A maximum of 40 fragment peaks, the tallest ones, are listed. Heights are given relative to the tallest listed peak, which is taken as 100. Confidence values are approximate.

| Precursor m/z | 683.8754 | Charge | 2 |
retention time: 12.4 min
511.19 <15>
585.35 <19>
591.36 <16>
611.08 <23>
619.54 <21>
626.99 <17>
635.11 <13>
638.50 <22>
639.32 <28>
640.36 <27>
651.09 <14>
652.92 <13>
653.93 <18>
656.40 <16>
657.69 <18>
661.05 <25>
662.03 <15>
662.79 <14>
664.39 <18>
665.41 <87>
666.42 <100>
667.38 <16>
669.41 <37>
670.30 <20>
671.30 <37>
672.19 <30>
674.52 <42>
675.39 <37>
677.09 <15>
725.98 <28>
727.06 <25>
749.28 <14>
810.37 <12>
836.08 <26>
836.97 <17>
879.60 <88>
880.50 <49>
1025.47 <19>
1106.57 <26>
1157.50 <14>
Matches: {"GKGVSQAVEHINK": "99%"}
Modifications: none; Chemical formula: C58H99N19O19; Calculated mass: 1365.7365 Da; Error: -0.2 ppm; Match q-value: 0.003; Neutral mass: 1365.736 Da; Termini: one end was not made by the enzyme; Order taken from the database: G1-K2, G3-V4, S5-Q6, A7-E9, H10-I11, N12-K13
Peaks accounted for:
| m/z | ion |
|---|---|
| 511.19 | y4 |
| 810.37 | y7 |
| 1025.47 | y9 |
| 591.36 | y11++ |
| 1106.57 | b11 |
| 674.52 | precursor-H2O++ |

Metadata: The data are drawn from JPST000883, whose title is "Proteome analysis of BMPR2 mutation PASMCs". This sample is of Mus musculus origin. Conditions of this sample: material: pulmonary artery smooth muscle cells; genotype: BMPR2 mutant, PERK conditional knockout; treatment: hypoxia. The digestion used trypsin. Spectrometer: Orbitrap Fusion ETD. Fragment masses are of low resolution, good to about 0.5 m/z.